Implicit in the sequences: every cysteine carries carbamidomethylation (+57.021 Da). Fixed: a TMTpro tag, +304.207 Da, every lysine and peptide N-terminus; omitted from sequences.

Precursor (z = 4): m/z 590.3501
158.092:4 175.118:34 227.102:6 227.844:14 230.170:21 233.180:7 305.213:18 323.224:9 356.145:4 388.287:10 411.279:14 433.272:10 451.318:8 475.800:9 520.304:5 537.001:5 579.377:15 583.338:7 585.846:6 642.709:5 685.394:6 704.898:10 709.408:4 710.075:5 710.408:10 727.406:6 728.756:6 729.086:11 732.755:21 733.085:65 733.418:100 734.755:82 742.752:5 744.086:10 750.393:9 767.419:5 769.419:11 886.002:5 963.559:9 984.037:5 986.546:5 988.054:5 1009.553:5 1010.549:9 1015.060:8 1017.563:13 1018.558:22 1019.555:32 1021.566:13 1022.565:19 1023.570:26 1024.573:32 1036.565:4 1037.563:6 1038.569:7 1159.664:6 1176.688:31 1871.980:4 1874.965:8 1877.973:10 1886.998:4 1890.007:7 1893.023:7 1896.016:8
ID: QSTEKPEETLKR [99%]
Molecular formula: C84[13C]21H179N21[15N]6O32 | Intensity explained: 24% | Cleavages seen: 7 of 11 | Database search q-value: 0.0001 | Source protein: A-kinase anchor protein 12 (AKAP12, Q02952) | Residues: 234-245 | Species: Homo sapiens | Order not fixed by the main ion series: T3-E4, P6-E7, T9-K11
Peaks accounted for: 158.092 (y1-NH3), 175.118 (y1), 305.213 (whole tag), 356.145 (internal-PEE), 411.279 (y4++), 433.272 (b1), 475.800 (y5++), 520.304 (b2), 537.001 (y8+++), 583.338 (b5-NH3++), 585.846 (parent-H2O++++), 642.709 (y11+++), 704.898 (b7++), 728.756 (b11+++), 729.086 (b11+++ M+1), 750.393 (b4), 769.419 (b8++), 963.559 (y11++), 1159.664 (y7-NH3), 1176.688 (y7)

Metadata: Source species: Homo sapiens. The sample: method: TMTpro 18-plex, Orbitrap HCD MS2. The protease used was trypsin. Which fragmentation method? HCD.